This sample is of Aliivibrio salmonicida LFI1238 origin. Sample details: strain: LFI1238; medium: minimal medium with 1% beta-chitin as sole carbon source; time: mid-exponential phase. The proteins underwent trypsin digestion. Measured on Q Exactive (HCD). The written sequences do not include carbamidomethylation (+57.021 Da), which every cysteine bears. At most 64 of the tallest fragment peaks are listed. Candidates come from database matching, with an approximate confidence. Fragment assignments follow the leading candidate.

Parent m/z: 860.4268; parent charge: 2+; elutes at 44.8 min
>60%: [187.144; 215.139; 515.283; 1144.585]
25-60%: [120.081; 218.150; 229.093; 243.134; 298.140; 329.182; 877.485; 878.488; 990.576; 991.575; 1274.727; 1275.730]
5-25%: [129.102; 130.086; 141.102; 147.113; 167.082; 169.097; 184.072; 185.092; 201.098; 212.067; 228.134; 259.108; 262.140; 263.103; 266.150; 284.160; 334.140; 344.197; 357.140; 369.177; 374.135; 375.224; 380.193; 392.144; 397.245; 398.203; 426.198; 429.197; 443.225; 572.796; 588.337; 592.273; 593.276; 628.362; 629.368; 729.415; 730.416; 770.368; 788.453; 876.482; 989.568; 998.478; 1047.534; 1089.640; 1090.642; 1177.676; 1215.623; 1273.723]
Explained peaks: {"y(1)": 147.113, "y(2)": 262.140, "y(3)": 375.224, "y(6)": 588.337, "y(8)": 788.453, "y(11)": 1047.534, "y(12)": 1144.585, "y(12)²⁺": 572.796, "y(13)": 1215.623, "b(2)": 243.134, "y(1)-H2O": 129.102, "y(1)-NH3": 130.086, "a(2)": 215.139, "internal-LGG": 228.134, "internal-FDA": 334.140, "internal-PGSD": 357.140, "internal-EFD-H2O": 374.135, "internal-EFD": 392.144, "imm F": 120.081}
Putative peptide: LEFDAPGSDSLGGVLDK (0.99)
PTMs: none | Molecular formula: C75H118N18O28 | Theoretical neutral mass: 1718.8363 Da | Explained intensity: 30% | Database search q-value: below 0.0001 | Protein's organism: Aliivibrio salmonicida | Order taken from the database: L1-E2, F3-D4, G7-D9, S10-L11, G12-V14